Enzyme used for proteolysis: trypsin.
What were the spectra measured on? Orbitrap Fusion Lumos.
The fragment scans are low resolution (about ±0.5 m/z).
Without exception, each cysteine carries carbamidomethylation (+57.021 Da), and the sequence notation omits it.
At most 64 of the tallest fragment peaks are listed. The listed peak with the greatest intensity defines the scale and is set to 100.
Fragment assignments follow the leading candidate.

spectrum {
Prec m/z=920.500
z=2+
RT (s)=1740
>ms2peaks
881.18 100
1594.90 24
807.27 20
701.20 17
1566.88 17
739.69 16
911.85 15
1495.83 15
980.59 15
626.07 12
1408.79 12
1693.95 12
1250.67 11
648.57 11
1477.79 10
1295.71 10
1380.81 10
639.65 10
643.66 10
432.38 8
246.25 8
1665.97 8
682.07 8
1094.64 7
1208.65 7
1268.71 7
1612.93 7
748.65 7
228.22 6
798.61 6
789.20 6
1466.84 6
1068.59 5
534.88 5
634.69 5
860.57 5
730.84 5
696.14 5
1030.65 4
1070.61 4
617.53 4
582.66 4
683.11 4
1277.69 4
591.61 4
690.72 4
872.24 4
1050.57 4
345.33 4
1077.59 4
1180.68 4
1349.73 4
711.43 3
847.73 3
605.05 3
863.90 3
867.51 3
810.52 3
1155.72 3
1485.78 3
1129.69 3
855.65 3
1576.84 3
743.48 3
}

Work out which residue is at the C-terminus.
K, lysine.

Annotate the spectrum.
{"y2 +VK": 246.25, "y3 +V": 345.33, "y4 +S": 432.38, "y8": 860.57, "y10 +AV": 1030.65, "y11 +V": 1129.69, "y12++ +R": 643.66, "y13++ +D": 701.20, "y15 +PD": 1612.93, "y15++": 807.27, "b6": 711.43, "b7 +V": 810.52, "b9 +AV": 980.59, "b10 +N": 1094.64, "b11 +N": 1208.65, "b12 +S": 1295.71, "b12++": 648.57, "b13 +L": 1408.79, "b14 +S": 1495.83, "b15 +V": 1594.90, "b16 +V": 1693.95, "y12-NH3": 1268.71, "b10-NH3": 1077.59, "b12-H2O": 1277.69, "b14-H2O": 1477.79, "b15-H2O": 1576.84, "a11": 1180.68, "a13": 1380.81, "a15": 1566.88, "a16": 1665.97, "prec-H2O++": 911.85}

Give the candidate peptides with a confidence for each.
1. LNPDDRVAVNNSLSVVK | firm, 99%

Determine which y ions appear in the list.
y2, y3, y4, y8, y10, y11, y12, y13 and y15.